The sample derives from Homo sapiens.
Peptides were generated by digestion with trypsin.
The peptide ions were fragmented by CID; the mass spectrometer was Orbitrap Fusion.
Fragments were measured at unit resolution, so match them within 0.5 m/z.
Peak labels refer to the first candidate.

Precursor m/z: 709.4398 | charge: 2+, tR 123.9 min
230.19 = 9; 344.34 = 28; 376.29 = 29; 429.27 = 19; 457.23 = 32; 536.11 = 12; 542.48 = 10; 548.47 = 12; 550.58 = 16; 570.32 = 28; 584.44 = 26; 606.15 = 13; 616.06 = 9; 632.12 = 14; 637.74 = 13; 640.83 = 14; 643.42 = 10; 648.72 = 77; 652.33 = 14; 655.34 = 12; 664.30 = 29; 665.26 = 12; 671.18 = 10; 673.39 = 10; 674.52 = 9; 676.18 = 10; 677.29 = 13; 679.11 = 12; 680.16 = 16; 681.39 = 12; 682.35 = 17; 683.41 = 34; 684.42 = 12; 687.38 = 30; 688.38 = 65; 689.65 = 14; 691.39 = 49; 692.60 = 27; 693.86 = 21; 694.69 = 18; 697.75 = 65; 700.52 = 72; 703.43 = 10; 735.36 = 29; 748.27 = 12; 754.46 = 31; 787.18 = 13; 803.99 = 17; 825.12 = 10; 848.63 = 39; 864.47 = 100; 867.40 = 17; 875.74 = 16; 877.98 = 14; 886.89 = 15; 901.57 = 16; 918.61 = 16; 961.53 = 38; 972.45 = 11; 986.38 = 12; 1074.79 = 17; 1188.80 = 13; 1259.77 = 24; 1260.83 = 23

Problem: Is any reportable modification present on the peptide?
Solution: Yes. To report: a TMT 6/10/11-plex tag on the N-terminus.

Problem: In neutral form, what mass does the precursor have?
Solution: 1416.865 Da, calculated as (m/z − 1.00728) × 2.

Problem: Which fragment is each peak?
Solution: 700.52 precursor-H2O²⁺ | 848.63 y(8) | 961.53 y(9) | 683.41 b(4) | 457.23 b(2) | 754.46 b(5) | 664.30 y(6) | 735.36 y(7) | 570.32 b(3) | 429.27 a(2) | 901.57 b(6) | 655.34 a(4) | 684.42 b(4) isotope | 665.26 y(6) isotope | 972.45 b(7)

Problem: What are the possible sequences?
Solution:
1. (tmt)-NIILAFAGTLR (confidence 0.99)

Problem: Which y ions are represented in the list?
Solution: y6, y7, y8 and y9.

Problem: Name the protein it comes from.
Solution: Glycogen debranching enzyme (AGL, P35573), residues 1122 to 1132.